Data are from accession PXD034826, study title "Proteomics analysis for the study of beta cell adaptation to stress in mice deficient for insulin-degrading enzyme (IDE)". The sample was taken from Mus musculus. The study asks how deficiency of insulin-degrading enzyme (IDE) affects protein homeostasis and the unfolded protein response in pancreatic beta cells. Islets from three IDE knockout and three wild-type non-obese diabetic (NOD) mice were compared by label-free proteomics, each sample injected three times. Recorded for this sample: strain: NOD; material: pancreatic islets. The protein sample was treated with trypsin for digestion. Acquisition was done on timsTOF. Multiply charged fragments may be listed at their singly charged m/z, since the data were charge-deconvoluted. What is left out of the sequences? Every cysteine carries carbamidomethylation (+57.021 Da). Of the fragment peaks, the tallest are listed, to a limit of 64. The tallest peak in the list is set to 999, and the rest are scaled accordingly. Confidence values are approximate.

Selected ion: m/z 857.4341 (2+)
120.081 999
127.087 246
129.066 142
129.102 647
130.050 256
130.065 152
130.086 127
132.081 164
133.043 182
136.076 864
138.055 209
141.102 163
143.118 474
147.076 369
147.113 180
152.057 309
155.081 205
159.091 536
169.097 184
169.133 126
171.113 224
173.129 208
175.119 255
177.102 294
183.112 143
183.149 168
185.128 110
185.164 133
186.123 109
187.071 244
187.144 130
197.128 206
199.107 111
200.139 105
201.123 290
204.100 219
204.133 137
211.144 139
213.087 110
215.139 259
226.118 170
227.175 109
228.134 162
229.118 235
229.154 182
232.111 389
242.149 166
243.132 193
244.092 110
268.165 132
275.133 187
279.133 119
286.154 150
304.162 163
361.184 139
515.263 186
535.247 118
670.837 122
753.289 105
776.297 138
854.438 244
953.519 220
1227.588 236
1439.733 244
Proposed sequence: HTYLPLEVCNIVAGQ [very high, 99%]
Calculated monoisotopic mass: 1712.8556 Da
Mass error: -1.1 ppm
Matched intensity: 27%
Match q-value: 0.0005
Precursor neutral mass: 1712.854 Da
Cleavage: one end was not made by the enzyme
Peaks accounted for: 129.07: y1-H2O, 130.05: y1-NH3, 133.04: imm(C(cam)), 136.08: imm(Y), 147.08: y1, 187.07: y2-NH3, 204.10: y2, 228.13: internal-VAG, 275.13: y3, 515.26: b4, 670.84: b11^2+, 854.44: b7, 953.52: b8, 1227.59: b10, 1439.73: b12